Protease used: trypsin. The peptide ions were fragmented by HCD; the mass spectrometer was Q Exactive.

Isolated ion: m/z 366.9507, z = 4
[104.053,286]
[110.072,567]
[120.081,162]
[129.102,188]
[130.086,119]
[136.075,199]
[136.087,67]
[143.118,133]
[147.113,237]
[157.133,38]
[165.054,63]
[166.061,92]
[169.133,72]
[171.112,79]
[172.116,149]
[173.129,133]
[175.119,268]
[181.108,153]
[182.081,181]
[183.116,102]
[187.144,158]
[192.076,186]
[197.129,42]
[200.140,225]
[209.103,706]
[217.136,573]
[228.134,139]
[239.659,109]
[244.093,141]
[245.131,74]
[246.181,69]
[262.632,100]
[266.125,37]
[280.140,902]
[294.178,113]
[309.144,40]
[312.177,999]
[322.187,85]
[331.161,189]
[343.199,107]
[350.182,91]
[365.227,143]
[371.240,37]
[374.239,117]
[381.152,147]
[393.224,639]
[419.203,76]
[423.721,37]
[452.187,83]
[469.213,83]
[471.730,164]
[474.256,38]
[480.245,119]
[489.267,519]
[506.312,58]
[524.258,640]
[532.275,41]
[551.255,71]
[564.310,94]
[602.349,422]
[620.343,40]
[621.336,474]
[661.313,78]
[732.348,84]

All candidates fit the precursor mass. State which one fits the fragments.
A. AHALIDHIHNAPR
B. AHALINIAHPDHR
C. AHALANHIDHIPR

AHALINIAHPDHR, candidate B. Ion types: b and y; matched: 7 for A, 13 for B and 4 for C.

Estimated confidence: 99%
Assignments:
- 110.072: imm. H
- 175.119: y1
- 181.108: a2
- 200.140: internal IN-CO
- 209.103: b2
- 228.134: internal IN
- 262.632: y4++
- 280.140: b3
- 312.177: y2
- 322.187: internal HAL
- 331.161: y5++
- 365.227: a4
- 393.224: b4
- 471.730: y8-NH3++
- 480.245: y8++
- 506.312: b5
- 524.258: y4
- 620.343: b6
- 661.313: y5
- 732.348: y6